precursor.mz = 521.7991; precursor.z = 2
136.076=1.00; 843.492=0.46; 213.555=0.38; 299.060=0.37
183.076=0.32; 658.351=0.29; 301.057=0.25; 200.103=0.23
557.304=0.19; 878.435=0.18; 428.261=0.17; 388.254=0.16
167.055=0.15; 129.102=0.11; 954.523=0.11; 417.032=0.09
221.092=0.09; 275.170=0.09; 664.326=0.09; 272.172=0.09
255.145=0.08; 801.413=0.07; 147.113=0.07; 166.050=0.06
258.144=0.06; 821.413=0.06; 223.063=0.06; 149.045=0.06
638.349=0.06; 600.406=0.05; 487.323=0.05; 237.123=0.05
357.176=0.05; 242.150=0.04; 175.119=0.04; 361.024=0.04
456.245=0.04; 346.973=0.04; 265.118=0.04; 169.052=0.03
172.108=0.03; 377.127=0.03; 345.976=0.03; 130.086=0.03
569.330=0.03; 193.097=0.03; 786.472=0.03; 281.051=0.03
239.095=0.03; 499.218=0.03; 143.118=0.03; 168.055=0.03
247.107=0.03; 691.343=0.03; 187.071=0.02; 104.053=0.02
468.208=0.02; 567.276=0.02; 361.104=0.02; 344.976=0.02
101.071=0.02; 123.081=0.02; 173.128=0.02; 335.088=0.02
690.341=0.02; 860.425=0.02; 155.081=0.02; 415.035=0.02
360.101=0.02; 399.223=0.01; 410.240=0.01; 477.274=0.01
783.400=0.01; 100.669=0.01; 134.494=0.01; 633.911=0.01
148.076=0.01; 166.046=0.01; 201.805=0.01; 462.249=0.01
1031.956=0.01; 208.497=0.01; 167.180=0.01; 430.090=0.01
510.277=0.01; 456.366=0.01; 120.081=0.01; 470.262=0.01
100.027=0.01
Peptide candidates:
* AQGGELVLQK (99%)
PTMs: none; Chemical formula: C45H79N13O15; Explained intensity: 28%; Bonds covered: 7 of 9; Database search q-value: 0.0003; Taxon: Synechocystis sp.; Precursor neutral mass: 1041.584 Da; Order not shown by the fragments: A1-Q2, G4-E5
Peak assignments: y1+ 147.113, y2+ 275.170, y3+ 388.254, y4+ 487.323, y5+ 600.406, y7+ 786.472, y8+ 843.492, b2+ 200.103, y1-H2O+ 129.102, y1-NH3+ 130.086, y2-NH3+ 258.144, y9-NH3+ 954.523, y9-H2O++ 477.274, b2-NH3+ 183.076, a2+ 172.108, internal GGEL 357.176, internal GELV 399.223, Imm-Q 101.071

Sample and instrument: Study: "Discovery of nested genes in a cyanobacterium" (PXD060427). The sample was obtained from Synechocystis sp. PCC 6803. Experimental condition: strain: PCC 6803; material: cells; genotype: wild type with plasmid pVZ322S expressing Slr1079-3xFLAG; treatment: bait: Slr1079-3xFLAG; time: 24 h after rhamnose induction; medium: CD medium (high-density cultivation); extract: anti-FLAG co-immunoprecipitation eluate. Peptides were produced with trypsin as the protease. The mass spectrometer was Q Exactive HF. The peak lists were processed by MaxQuant, which moves fragments of known charge to their 1+ m/z.